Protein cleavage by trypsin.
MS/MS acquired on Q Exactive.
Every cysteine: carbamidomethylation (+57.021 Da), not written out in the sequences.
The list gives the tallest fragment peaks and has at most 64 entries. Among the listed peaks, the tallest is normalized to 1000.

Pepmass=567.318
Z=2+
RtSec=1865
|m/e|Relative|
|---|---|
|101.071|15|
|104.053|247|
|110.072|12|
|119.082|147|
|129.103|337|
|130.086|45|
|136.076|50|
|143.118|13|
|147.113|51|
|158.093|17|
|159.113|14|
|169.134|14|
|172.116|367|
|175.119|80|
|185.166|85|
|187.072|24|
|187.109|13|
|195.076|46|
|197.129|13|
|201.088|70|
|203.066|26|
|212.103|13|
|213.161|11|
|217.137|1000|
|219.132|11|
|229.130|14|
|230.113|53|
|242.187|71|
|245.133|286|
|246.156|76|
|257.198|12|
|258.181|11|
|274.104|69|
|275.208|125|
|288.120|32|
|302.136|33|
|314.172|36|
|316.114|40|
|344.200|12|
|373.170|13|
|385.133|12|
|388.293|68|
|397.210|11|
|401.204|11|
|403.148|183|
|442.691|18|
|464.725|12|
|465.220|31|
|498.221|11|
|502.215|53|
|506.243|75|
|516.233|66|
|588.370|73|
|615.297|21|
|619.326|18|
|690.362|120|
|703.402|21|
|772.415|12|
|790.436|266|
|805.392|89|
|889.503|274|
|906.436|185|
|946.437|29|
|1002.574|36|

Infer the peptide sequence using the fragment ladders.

The precursor ion (m/z 567.318, charge 2+) has a neutral mass of 1132.621 Da.

y ladder as read from the C-terminus, with water plus a proton (19.018) as the base:
y1 147.113: +128.095 = K
y2 275.208: +128.095 = K
y3 388.293: +113.085 = L/I
y5 588.370: +200.077 = a gap that may be A + E (this step gives no order)
y6 703.402: +115.032 = D
y7 790.436: +87.034 = S
y8 889.503: +99.067 = V
y9 1002.574: +113.071 = L/I
From the last y ion to the whole peptide (MH+): 131.05 = M

b-ion series, N-terminus onward, starting at 1.007 (a proton):
b2 245.133: +244.126 = a gap that may be F + P, or L/I + M (this step gives no order)
b3 344.200: +99.067 = V

Result: MLVSD[200.077 Da]LKK, incomplete where a mass is shown. L = Leu or Ile.

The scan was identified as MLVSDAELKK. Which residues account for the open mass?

The gap of 200.077 is AE, calculated 200.080.
Its calculated mass is 1132.616 Da, and the precursor gives 1132.621.

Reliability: confident, 99%
Annotation: y1 147.113, y2 275.208, y3 388.293, y5 588.370, y6 703.402, y7 790.436, y8 889.503, y9 1002.574, b2 245.133, b3 344.200, y1-H2O 129.103, y1-NH3 130.086, y2-H2O 257.198, y2-NH3 258.181, y7-H2O 772.415, a2 217.137, internal VS-CO 159.113, internal LV-CO 185.166, internal DA 187.072, internal VS 187.109, internal AE 201.088, internal SD 203.066, internal LV 213.161, internal LK 242.187, internal SDA 274.104, internal VSD 302.136, internal AEL 314.172, internal DAE 316.114, internal VSDA 373.170, internal SDAE 403.148, imm(M) 104.053
Likely also present: TQTDAIMEAR (2+, m/z 568.28): y1 175.119, b2 230.113, y2 246.156, y4 506.243, y5 619.326, y6 690.362, y7 805.392, y8 906.436